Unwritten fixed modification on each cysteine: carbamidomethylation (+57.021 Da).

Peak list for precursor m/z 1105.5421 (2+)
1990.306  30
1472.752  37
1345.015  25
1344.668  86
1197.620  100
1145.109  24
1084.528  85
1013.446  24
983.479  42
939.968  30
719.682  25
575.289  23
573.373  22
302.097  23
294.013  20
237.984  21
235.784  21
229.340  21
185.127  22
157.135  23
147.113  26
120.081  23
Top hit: AIFNEYQFLTGHDIDDAIK (0.90)
Modified residues: none
Formula: C101H148N24O32
Monoisotopic mass: 2209.0691 Da
Mass error: +0.2 ppm
Cleavages seen: 8 of 18
Protein: Annexin (LOC113504468, A0A7E5WPC2)
Residues: 363-381
Species: Trichoplusia ni
Peak annotations: immonium F at 120.081 | y1 at 147.113 | a2 at 157.135 | b2 at 185.127 | int DDA at 302.097 | b5 at 575.289 | y9 at 983.479 | y10 at 1084.528 | y11 at 1197.620 | y12 at 1344.668 | y13 at 1472.752

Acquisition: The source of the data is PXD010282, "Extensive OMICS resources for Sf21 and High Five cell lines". The study covers Spodoptera frugiperda and Trichoplusia ni. Proteins were subjected to digestion with trypsin. Charge deconvolution was applied to those fragments whose charge was readable.